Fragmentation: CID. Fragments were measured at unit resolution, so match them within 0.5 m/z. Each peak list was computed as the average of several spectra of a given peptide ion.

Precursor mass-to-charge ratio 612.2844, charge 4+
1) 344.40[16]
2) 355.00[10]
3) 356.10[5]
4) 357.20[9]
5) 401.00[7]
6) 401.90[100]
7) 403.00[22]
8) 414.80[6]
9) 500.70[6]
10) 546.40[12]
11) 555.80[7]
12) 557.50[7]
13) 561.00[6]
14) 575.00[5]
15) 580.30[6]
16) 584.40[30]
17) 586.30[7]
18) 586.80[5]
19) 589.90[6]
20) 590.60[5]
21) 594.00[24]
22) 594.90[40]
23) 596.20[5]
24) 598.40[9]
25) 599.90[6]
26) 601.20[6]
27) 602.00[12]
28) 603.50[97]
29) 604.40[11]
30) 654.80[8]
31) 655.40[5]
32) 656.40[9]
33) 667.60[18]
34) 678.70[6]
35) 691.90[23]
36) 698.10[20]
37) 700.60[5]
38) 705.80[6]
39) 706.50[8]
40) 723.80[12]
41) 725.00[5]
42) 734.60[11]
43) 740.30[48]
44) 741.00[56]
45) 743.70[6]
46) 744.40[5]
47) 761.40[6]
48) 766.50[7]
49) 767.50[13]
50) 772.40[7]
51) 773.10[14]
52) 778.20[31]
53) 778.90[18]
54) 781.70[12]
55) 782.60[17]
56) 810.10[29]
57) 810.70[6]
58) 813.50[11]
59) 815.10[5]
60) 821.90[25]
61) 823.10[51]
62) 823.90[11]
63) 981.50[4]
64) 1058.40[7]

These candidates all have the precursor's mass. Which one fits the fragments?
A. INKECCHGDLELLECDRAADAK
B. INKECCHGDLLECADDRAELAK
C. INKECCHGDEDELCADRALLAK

Chosen: B (INKECCHGDLLECADDRAELAK).

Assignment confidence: very strong
Labelled peaks: 401.90 y7^2+; 823.10 b15^2+; 740.30 y20^3+; 810.10 y15^2+; 667.60 y12^2+; 344.40 y6^2+; 767.50 b21^3+; 781.70 y14^2+; 723.80 y13^2+; 602.00 y11-18^2+; 546.40 y10^2+; 654.80 y18^3+; 1058.40 b19^2+; 414.80 b7^2+; 981.50 y18^2+